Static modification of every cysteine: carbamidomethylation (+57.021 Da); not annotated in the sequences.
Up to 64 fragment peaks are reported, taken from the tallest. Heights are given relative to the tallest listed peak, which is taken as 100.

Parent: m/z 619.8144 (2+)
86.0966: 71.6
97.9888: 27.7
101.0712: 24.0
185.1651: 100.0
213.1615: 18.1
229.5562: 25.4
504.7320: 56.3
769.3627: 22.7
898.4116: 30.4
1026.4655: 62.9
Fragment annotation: a2 at 185.1651, imm. L/I at 86.0966, y8 at 1026.4655, y8-H2O++ at 504.7320, y7 at 898.4116, imm. Q at 101.0712, y6 at 769.3627, b2 at 213.1615
Top hit: VIQECSSLFR, probability 90%
Monoisotopic mass: 1237.6125 Da
Explained intensity: 88%
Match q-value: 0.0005
From protein: Serine/threonine-protein phosphatase 2B catalytic subunit (tax-6, Q0G819)
Position in protein: 89-98
Protein's organism: Caenorhabditis elegans
Precursor neutral mass: 1237.614 Da

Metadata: Biological source: Caenorhabditis elegans. Conditions of this sample: material: whole animals, neuronal proteins labelled by TurboID; genotype: pan-neuronal pkc-1(A160E) gain of function; pan-neuronal TurboID; time: young adult; extract: streptavidin-enriched proteins, total peptides. Digestion enzyme: trypsin. Run on Q Exactive HF, fragmented with HCD.